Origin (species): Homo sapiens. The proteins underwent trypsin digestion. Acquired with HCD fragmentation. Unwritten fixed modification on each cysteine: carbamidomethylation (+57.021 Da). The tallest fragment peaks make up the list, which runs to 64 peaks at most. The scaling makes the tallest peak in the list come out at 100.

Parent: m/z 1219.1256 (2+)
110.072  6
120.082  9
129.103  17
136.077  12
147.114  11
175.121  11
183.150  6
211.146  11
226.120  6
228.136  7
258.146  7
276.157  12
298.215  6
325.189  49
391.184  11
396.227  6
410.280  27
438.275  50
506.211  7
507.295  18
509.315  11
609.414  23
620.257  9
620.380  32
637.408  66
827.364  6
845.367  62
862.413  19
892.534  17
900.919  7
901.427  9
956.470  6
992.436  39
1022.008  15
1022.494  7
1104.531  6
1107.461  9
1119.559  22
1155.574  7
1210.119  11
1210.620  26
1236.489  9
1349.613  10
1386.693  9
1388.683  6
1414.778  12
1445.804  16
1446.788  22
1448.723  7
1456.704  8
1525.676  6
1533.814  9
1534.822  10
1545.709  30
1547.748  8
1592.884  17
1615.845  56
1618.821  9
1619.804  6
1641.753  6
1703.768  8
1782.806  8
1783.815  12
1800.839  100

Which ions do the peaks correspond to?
{"y1 +K": 147.11, "y2 +E": 276.16, "y3 +D": 391.18, "y4 +D": 506.21, "y5 +N": 620.26, "y7 +PQ": 845.37, "y8 +F": 992.44, "y9 +D": 1107.46, "y10 +E": 1236.49, "y11 +L": 1349.61, "y13 +PV": 1545.71, "y15 +GT": 1703.77, "y16 +P": 1800.84, "y16++": 900.92, "y20++": 1119.56, "b4": 410.28, "b6 +NI": 637.41, "b9 +PGT": 892.53, "b14": 1445.80, "b15 +F": 1592.88, "y1-H2O": 129.10, "y2-H2O": 258.15, "y7-H2O": 827.36, "y16-H2O": 1782.81, "y16-NH3": 1783.82, "b5-NH3": 507.30, "b6-NH3": 620.38, "a6": 609.41, "parent-H2O++": 1210.12, "parent-NH3++": 1210.62, "PL-CO internal": 183.15, "PL internal": 211.15, "PQ internal": 226.12, "LN internal": 228.14, "PLN internal": 325.19, "APLN internal": 396.23, "PLNI internal": 438.28, "imm(F)": 120.08, "y16++ isotope": 901.43}

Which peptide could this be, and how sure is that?
KAPLNIPGTPVLEDFPQNDDEK, 99%

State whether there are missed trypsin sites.
1 missed: after K1.

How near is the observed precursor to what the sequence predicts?
With a calculated m/z of 1219.1159, the error comes to +7.9 ppm.